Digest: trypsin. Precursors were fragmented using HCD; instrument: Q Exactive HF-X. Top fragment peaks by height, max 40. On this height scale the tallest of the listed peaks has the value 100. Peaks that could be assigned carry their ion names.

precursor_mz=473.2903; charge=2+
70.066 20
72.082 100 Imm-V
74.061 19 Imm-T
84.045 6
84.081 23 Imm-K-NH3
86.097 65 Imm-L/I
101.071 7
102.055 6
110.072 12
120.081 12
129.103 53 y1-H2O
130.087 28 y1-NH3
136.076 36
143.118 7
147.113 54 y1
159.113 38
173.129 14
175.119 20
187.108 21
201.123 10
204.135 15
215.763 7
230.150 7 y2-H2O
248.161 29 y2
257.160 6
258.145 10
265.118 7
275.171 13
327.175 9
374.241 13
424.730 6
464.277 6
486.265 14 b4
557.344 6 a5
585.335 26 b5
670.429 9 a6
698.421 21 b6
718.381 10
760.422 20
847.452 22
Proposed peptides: {"RDTLVITK": "fairly confident, 95%"}
Modified residues: none
Elemental formula: C41H76N12O13
Backbone bonds with an ion: 4 of 7
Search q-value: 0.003
Observed mass: 944.566 Da